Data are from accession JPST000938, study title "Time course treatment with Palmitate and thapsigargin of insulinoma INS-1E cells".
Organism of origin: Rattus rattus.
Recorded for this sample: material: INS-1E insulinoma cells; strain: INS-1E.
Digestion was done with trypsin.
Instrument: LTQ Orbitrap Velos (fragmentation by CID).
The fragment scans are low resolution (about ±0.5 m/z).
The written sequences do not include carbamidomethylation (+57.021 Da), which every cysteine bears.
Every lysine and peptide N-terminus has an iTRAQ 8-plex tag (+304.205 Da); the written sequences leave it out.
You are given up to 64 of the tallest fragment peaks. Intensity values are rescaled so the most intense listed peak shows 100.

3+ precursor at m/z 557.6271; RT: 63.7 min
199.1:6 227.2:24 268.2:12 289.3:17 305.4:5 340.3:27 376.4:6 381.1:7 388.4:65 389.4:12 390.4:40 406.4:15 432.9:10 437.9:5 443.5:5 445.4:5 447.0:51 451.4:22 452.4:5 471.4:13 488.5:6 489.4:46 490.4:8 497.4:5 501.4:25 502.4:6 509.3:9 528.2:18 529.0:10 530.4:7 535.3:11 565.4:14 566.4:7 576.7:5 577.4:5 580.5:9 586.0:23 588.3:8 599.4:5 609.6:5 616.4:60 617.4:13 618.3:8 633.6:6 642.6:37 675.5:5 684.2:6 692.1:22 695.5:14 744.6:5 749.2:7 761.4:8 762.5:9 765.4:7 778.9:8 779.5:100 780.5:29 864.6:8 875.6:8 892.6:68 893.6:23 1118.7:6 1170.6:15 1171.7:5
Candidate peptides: {"TM(ox)PELYDLVNR": 0.99}
PTMs: oxidation on M2
Explained intensity: 59%
Precursor neutral mass: 1669.859 Da
Annotation: {"289.3": "y2", "388.4": "y3", "389.4": "y3 M+1", "390.4": "y6^2", "406.4": "b1", "447.0": "y7^2 or b5^2", "501.4": "y4", "528.2": "b6^2", "535.3": "b2-H2O", "586.0": "b7^2", "599.4": "y5-NH3", "616.4": "y5", "617.4": "y5 M+1", "642.6": "b8^2", "692.1": "b9^2", "749.2": "b10^2", "779.5": "y6 or b4", "875.6": "y7-NH3", "892.6": "y7 or b5", "1118.7": "y9", "1170.6": "b7", "1171.7": "b7 M+1"}